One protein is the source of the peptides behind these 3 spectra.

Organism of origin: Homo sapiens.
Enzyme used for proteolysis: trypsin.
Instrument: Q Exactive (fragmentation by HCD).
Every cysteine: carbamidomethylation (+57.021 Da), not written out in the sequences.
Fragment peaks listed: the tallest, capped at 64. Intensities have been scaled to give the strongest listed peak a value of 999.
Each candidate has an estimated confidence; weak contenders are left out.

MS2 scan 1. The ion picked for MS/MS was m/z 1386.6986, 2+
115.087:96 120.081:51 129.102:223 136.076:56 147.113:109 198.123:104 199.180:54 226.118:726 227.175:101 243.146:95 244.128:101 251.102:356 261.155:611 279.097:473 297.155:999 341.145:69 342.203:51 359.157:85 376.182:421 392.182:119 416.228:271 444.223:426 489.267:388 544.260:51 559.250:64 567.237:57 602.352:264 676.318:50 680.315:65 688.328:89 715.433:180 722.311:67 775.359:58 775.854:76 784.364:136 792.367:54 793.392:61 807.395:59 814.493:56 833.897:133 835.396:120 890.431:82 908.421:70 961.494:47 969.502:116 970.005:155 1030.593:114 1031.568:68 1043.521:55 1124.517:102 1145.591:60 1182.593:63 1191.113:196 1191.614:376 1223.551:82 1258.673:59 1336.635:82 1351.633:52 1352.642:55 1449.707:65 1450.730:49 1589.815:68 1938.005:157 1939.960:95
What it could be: {"DYIPQAFPGGHSMILDSEVLLIDNK": "confident"}
Labelled peaks:
120.081,immonium F
129.102,y1-H2O
136.076,immonium Y
147.113,y1
198.123,PQ-CO internal
199.180,IL-CO internal
226.118,PQ internal
227.175,IL internal
243.146,y2-H2O
244.128,y2-NH3
251.102,a2
261.155,y2
279.097,b2
297.155,PQA internal
342.203,ILD internal
359.157,y3-NH3
376.182,y3
392.182,b3
444.223,PQAF internal
489.267,y4
567.237,PGGHSM internal
602.352,y5
688.328,b6
715.433,y6
814.493,y7
835.396,b7
969.502,y18 2+
970.005,y18 2+ 13C
1145.591,y10
1182.593,y22-NH3 2+
1191.113,y22 2+
1191.614,y22 2+ 13C
1258.673,y11
1938.005,y18

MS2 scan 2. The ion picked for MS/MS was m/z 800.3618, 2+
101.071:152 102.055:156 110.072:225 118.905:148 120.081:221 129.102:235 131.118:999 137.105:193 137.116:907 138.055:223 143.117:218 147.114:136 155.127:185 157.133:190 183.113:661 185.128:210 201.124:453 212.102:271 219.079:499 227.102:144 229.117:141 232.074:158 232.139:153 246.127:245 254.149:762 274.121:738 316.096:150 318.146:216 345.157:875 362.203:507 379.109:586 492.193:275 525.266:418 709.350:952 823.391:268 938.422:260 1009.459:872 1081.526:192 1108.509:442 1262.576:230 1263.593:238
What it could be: {"LCAM[+15.9949]VADNPSYNTK": "confident"}
Labelled peaks:
129.102,y1-H2O
147.114,y1
246.127,a2
274.121,b2
318.146,AM[+15.9949]V internal
345.157,b3
362.203,y3
379.109,CAM[+15.9949] internal
492.193,b4
525.266,y4
709.350,y6
823.391,y7
938.422,y8
1009.459,y9
1108.509,y10

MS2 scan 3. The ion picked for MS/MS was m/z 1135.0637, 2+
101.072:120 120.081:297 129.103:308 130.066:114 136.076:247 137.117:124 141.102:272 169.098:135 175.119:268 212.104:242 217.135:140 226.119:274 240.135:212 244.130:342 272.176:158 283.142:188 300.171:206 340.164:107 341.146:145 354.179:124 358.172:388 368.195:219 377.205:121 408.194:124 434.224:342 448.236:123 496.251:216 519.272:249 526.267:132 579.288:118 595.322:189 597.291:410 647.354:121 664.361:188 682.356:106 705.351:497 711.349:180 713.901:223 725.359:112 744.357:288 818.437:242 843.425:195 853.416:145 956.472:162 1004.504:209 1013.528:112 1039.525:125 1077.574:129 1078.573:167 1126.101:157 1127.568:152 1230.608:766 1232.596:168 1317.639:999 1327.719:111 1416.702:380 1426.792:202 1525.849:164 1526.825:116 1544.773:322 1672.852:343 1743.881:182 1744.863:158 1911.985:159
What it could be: {"DKNPAAQQVSPEWIWACIR": "confident"}
Labelled peaks:
101.072,immonium Q
141.102,PA-CO internal
169.098,PA internal
175.119,y1
212.104,NP internal
226.119,b2-H2O
240.135,PAA internal
244.130,b2
272.176,WI-CO internal
283.142,NPA internal
300.171,WI internal
340.164,b3-H2O
341.146,b3-NH3
354.179,NPAA internal
358.172,b3
368.195,PAAQ internal
448.236,y3
496.251,PAAQQ internal
519.272,y4
526.267,b5
579.288,b6-H2O
595.322,PAAQQV internal
597.291,b6
705.351,y5
725.359,b7
818.437,y6
853.416,b8
956.472,y16 2+
1004.504,y7
1039.525,b10
1230.608,y9
1317.639,y10
1416.702,y11
1544.773,y12
1672.852,y13
1743.881,y14
1911.985,y16

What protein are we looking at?
DNA ligase 3 (LIG3, P49916).

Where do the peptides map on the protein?
LCAMVADNPSYNTK (269-282), DYIPQAFPGGHSMILDSEVLLIDNK (543-567), DKNPAAQQVSPEWIWACIR (983-1001).

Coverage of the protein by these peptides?
Residue count: 58 covered of 1009 total (6%).